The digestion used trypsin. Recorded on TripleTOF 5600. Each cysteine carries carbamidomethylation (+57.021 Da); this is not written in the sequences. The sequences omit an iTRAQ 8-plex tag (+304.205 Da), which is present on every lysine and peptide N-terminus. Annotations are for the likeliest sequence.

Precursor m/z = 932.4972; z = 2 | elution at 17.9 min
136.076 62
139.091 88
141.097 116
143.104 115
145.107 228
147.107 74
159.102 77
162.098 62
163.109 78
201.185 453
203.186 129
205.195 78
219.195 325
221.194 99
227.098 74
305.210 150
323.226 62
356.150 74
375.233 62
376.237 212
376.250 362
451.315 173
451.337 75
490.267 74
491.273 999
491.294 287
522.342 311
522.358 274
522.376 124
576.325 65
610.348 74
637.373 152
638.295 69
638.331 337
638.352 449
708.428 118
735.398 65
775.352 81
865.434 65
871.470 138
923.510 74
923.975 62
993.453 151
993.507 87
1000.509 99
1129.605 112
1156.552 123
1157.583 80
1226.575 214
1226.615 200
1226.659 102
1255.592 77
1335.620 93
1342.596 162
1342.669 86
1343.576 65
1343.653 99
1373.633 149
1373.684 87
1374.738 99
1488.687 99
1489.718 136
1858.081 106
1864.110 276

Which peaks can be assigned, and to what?
451.315: y1 +K
522.358: y2 +A
637.373: y3 +D
708.428: y4 +A
871.470: y5 +Y
1000.509: y6 +E
1226.615: y8 +PE
1373.684: y9 +F
1488.687: y10 +D
376.250: b1 +A
491.273: b2 +D
638.352: b3 +F
735.398: b4 +P
1156.552: b7 +EEY
1342.596: b9 +AD
610.348: a3
923.975: precursor-17^2
136.076: Y immonium
305.210: whole tag

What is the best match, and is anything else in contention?
ADFPEEYADAK
ID confidence: 99%